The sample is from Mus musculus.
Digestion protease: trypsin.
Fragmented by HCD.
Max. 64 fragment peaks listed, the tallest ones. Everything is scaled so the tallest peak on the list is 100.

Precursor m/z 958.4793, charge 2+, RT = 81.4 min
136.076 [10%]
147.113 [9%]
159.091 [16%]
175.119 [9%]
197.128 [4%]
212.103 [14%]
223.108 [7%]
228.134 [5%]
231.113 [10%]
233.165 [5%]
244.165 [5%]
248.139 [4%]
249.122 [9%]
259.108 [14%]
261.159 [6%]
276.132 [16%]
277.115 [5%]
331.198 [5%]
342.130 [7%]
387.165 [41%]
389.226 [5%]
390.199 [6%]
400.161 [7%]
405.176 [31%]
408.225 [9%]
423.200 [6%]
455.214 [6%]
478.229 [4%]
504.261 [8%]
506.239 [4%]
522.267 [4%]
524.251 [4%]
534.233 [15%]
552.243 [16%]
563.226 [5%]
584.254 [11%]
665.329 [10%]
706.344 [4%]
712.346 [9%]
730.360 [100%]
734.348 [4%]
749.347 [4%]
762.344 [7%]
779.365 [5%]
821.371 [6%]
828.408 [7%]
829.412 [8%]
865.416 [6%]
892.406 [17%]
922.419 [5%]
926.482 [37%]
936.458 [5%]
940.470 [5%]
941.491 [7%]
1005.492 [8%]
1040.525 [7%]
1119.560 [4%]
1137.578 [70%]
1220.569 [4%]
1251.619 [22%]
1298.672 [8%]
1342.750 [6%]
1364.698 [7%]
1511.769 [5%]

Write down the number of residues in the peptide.
It has 16 residues.

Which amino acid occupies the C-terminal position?
Lysine, K.

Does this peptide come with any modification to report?
No modification to report.

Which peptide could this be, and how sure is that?
EFQFLNPNPVPEDLEK [0.99]

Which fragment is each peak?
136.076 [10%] n/a
147.113 [9%] y1
159.091 [16%] n/a
175.119 [9%] n/a
197.128 [4%] PV internal
212.103 [14%] NP internal
223.108 [7%] n/a
228.134 [5%] LN internal
231.113 [10%] n/a
233.165 [5%] FL-CO internal
244.165 [5%] n/a
248.139 [4%] FQ-CO internal
249.122 [9%] a2
259.108 [14%] b2-H2O
261.159 [6%] FL internal
276.132 [16%] FQ internal
277.115 [5%] b2
331.198 [5%] n/a
342.130 [7%] PED internal
387.165 [41%] b3-H2O
389.226 [5%] n/a
390.199 [6%] n/a
400.161 [7%] n/a
405.176 [31%] b3
408.225 [9%] PNPV internal
423.200 [6%] FQF internal
455.214 [6%] PEDL internal
478.229 [4%] n/a
504.261 [8%] y4
506.239 [4%] n/a
522.267 [4%] n/a
524.251 [4%] a4
534.233 [15%] b4-H2O
552.243 [16%] b4
563.226 [5%] n/a
584.254 [11%] PEDLE internal
665.329 [10%] b5
706.344 [4%] n/a
712.346 [9%] y6-H2O
730.360 [100%] y6
734.348 [4%] n/a
749.347 [4%] n/a
762.344 [7%] b6-NH3
779.365 [5%] b6
821.371 [6%] n/a
828.408 [7%] n/a
829.412 [8%] n/a
865.416 [6%] n/a
892.406 [17%] n/a
922.419 [5%] n/a
926.482 [37%] y8
936.458 [5%] n/a
940.470 [5%] n/a
941.491 [7%] n/a
1005.492 [8%] n/a
1040.525 [7%] y9
1119.560 [4%] y10-H2O
1137.578 [70%] y10
1220.569 [4%] n/a
1251.619 [22%] y11
1298.672 [8%] n/a
1342.750 [6%] n/a
1364.698 [7%] y12
1511.769 [5%] y13
Apparently also in the isolation window: SYDDLKAELGNSGDWSQIADEVM(ox)SPK [z=3] - y2 (244.165), y3 (331.198), y4 (478.229), y6 (706.344), y7 (821.371), y8 (892.406), b8 (922.419), y9 (1005.492)